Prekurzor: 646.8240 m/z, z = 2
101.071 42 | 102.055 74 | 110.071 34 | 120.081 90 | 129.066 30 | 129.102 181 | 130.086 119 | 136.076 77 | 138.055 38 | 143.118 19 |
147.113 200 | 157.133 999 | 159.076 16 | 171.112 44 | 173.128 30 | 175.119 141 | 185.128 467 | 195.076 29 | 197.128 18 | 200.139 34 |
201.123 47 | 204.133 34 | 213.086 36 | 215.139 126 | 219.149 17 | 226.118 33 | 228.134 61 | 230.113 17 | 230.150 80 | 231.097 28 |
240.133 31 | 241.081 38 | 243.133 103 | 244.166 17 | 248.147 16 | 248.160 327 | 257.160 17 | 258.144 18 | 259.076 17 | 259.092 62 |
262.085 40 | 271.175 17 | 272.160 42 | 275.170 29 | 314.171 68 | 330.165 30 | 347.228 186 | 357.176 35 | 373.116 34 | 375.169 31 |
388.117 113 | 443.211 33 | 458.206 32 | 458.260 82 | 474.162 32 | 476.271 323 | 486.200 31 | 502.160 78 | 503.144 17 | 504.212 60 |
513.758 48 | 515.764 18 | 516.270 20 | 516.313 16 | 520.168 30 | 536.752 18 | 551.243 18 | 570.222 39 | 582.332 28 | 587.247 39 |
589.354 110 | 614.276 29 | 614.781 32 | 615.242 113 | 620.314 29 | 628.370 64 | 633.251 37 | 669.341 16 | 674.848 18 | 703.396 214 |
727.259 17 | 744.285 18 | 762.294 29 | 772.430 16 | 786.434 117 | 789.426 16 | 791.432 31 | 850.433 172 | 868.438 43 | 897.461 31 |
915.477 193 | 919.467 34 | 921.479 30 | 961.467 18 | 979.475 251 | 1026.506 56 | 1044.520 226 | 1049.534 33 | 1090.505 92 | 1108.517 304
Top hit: ALEEM(+15.99)NIEVTK, 0.99
PTMs: oxidation on M5
Explained intensity: 72%
Measured neutral mass: 1291.633 Da
Order not shown by the fragments: A1-L2
Assigned peaks: y1 +K (147.113); y2 +T (248.160); y3 +V (347.228); y4 +E (476.271); y5 +I (589.354); y6 +N (703.396); y7 +M(+15.99) (850.433); y8 +E (979.475); y9 +E (1108.517); b2 +AL (185.128); b3 +E (314.171); b4 +E (443.211); y1-H2O (129.102); y1-NH3 (130.086); y2-H2O (230.150); y4-H2O (458.260); y7-CH4SO (786.434); y8-CH4SO (915.477); y8-H2O (961.467); y9-CH4SO (1044.520); y9-H2O (1090.505); a2 (157.133); internal-VT-CO (173.128); internal-NI-CO (200.139); internal-VT (201.123); internal-LE-CO (215.139); internal-NI (228.134); internal-EE-CO (231.097); internal-EE-H2O (241.081); internal-LE (243.133); internal-EE (259.092); internal-M(+15.99)N (262.085); internal-EVT (330.165); internal-NIE (357.176); internal-M(+15.99)NI (375.169); internal-EM(+15.99)NI (504.212); internal-EEM(+15.99)N (520.168); imm(E) (102.055)

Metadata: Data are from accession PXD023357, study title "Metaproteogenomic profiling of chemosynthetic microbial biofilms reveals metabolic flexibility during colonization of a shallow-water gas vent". Recorded for this sample: organism: microbial mat metagenome (Epsilon- and Gammaproteobacteria); material: filamentous microbial biofilm; setting: shallow-water marine gas vent, about 3 m depth; extract: total protein, Laemmli buffer and urea, in-gel trypsin digest; method: label-free nanoLC-MS/MS, C18, Q Exactive HF, data-dependent acquisition. The proteins underwent trypsin digestion.